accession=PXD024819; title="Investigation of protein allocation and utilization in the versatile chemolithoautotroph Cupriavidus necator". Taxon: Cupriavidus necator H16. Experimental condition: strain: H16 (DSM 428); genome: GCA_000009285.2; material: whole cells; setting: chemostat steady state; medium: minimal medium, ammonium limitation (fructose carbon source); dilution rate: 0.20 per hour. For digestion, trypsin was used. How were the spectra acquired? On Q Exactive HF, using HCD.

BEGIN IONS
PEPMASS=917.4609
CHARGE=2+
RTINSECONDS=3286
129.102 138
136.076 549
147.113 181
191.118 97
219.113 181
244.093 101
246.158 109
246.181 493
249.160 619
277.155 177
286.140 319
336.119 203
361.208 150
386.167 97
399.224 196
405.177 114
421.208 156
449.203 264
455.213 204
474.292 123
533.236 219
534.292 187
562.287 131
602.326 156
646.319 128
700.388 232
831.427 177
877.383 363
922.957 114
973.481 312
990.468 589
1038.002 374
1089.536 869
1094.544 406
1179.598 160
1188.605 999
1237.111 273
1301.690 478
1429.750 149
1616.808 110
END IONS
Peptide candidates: {"FAADGAIVVLC(cam)DVQEAR": "99%"}
PTMs: carbamidomethylation on C11
Chemical formula: C79H128N22O26S
Theoretical neutral mass: 1832.9091 Da
Explained intensity: 42%
Protein: Glucose 1-dehydrogenase (H16_A3164, Q0K6Y2)
Precursor neutral mass: 1832.907 Da
Peak assignments: 246.158 -> y2, 602.326 -> y5, 877.383 -> y7, 990.468 -> y8, 1089.536 -> y9, 1188.605 -> y10, 1301.690 -> y11, 1429.750 -> y13, 219.113 -> b2, 405.177 -> b4, 533.236 -> b6, 646.319 -> b7, 191.118 -> a2, 244.093 -> internal ADG